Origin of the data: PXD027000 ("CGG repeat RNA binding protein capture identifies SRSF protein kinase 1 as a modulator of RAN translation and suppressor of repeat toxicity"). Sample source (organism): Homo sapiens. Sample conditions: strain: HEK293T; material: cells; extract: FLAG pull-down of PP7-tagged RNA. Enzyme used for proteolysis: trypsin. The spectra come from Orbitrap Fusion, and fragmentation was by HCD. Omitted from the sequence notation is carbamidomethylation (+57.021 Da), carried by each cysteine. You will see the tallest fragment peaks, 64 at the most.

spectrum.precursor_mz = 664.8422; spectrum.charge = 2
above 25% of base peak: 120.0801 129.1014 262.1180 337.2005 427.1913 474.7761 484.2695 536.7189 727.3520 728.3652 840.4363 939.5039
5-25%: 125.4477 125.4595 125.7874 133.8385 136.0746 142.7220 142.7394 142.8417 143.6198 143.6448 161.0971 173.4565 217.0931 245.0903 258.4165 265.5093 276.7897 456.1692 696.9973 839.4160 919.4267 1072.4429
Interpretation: FNQVLDQFGEK[+4.0251] (confidence 0.99)
Modified residues: a SILAC label on K11; Elemental formula: C60H85[2H]4N15O19; Precursor error: -0.9 ppm; Backbone bonds with an ion: 6 of 10; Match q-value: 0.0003; Protein match: 26S proteasome non-ATPase regulatory subunit 3 (PSMD3, O43242); Location: 375-385; Neutral mass: 1327.670 Da
Peak assignments: 337.2005 y3, 484.2695 y4, 727.3520 y6, 840.4363 y7, 939.5039 y8, 262.1180 b2, 245.0903 b2-NH3, 120.0801 Imm-F